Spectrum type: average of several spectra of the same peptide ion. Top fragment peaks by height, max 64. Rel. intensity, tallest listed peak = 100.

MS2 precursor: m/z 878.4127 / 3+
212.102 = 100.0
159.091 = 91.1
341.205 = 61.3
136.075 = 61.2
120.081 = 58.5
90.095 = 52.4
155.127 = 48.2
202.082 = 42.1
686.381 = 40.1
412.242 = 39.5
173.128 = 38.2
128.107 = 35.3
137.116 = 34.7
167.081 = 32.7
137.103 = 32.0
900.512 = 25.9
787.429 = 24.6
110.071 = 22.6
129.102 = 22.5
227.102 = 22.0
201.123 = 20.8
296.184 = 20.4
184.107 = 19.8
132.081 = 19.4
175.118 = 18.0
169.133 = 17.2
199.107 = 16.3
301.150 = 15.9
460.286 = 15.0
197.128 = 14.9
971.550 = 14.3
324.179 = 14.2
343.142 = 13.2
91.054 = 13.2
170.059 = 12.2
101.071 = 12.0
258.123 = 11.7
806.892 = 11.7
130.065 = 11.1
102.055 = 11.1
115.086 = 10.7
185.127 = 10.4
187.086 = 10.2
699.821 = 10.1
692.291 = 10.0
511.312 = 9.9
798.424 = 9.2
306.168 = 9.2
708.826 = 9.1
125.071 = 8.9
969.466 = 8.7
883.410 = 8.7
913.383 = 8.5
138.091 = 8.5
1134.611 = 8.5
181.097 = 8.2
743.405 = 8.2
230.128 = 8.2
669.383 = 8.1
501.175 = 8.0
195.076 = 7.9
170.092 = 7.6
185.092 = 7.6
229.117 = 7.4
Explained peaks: {"129.102": "y1-H2O", "913.383": "b14-H2O^2", "101.071": "Imm-Q", "102.055": "Imm-E", "159.091": "Imm-W"}
Proposed peptides:
1. VT(cam)PNM(cam)STWR(cam)PC(cam)DQVESAVAWK, tentative, 40%
2. (cam)-VT(cam)PNMSTWR(cam)PC(cam)DQVESAVAWK, speculative, 5%
3. VT(cam)PNMSTWR(cam)PC(cam)DQVE(cam)SAVAWK, speculative, 5%
4. VT(cam)PNMSTWR(cam)PC(cam)D(cam)QVESAVAWK, speculative, 5%
Localization is not certain.

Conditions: Source species: Escherichia coli. Fragmentation = HCD.